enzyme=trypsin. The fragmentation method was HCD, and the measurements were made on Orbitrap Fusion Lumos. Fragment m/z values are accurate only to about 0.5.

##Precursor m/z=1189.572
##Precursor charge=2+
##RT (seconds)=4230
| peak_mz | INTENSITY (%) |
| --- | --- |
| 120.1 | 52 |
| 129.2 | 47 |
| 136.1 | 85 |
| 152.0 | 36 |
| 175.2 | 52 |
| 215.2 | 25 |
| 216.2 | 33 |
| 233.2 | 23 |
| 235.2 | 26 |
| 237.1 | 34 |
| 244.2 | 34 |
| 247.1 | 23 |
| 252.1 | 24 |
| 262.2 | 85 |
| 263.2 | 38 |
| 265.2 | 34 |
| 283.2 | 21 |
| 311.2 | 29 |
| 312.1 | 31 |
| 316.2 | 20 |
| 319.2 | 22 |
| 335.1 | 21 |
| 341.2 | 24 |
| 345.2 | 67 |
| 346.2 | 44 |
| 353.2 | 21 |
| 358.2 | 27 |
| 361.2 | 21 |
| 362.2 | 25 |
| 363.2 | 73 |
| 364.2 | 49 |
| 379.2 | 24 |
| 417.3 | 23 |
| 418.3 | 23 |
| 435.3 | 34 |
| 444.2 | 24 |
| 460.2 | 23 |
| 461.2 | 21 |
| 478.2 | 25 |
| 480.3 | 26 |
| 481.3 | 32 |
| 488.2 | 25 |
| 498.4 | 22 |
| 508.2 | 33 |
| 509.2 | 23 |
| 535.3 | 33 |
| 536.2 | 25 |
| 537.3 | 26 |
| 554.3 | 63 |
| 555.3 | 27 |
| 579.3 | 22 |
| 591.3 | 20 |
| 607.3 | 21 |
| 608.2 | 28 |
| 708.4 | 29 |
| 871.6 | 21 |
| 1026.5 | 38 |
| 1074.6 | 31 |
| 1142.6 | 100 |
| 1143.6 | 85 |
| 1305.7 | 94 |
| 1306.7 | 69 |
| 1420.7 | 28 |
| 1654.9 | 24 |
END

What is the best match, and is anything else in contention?
FNTYVVSFDYPSSYSSVFLR (prob. 99%)

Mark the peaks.
m/z 136.1: imm(Y)
m/z 175.2: y1
m/z 262.2: b2
m/z 335.1: a3
m/z 345.2: b3-H2O
m/z 363.2: b3
m/z 417.3: y3-H2O
m/z 418.3: y3-NH3
m/z 435.3: y3
m/z 508.2: b4-H2O
m/z 607.3: b5-H2O
m/z 608.2: b5-NH3
m/z 708.4: y6
m/z 871.6: y7
m/z 1142.6: y10
m/z 1143.6: y10 13C
m/z 1305.7: y11
m/z 1306.7: y11 13C
m/z 1420.7: y12 or b12
m/z 1654.9: y14

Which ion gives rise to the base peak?
The peak at m/z 1142.6 is the ion y10, which here means the last 10 residues (PSSYSSVFLR), charge 1+.

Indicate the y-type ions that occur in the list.
y1, y3, y6, y7, y10, y11 and y14.